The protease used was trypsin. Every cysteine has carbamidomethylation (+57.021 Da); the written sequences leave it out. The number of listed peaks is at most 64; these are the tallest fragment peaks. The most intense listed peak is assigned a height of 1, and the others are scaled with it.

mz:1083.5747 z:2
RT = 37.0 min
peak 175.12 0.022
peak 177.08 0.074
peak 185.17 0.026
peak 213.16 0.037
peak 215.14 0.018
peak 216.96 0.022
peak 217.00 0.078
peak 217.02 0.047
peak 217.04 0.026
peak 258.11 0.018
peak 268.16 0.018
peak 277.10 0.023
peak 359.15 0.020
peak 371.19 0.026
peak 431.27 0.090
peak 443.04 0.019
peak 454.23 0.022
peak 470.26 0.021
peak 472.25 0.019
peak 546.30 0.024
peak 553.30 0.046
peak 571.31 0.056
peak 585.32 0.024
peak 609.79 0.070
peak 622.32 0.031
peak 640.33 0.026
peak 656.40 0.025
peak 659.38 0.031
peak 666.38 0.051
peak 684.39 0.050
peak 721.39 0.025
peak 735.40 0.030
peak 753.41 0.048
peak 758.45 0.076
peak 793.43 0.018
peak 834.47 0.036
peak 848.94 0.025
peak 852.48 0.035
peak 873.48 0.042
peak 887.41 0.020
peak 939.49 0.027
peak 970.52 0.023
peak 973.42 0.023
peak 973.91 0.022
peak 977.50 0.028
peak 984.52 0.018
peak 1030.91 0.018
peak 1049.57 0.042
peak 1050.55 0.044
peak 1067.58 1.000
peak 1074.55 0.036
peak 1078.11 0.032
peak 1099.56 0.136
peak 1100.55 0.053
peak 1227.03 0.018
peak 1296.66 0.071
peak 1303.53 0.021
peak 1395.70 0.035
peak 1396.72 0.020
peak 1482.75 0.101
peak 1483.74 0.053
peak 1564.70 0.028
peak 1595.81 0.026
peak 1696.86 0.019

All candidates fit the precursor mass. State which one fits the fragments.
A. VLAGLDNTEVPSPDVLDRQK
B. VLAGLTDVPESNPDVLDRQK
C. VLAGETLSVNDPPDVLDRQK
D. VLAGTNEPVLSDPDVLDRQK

Result: C, VLAGETLSVNDPPDVLDRQK.

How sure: firm, 99%
Identified fragments: y9 (1067.58); b11 (1099.56); y13 (1482.75); y3 (431.27); y6 (758.45); y11 (1296.66); b6 (571.31); b7-H2O (666.38); b7 (684.39); b8-H2O (753.41); b6-H2O (553.30); y9-NH3 (1050.55); y7 (873.48); y9-H2O (1049.57); b2 (213.16); parent-H2O++ (1074.55); y12 (1395.70); b9-H2O (852.48); y5 (659.38); y18++ (977.50); a2 (185.17); internal LAGE (371.19); y11-NH3++ (640.33); a7 (656.40); y15++ (848.94); y4 (546.30); y8 (970.52); b5 (470.26); internal AGET (359.15); y15 (1696.86); internal AGE (258.11); internal TL (215.14); b10 (984.52)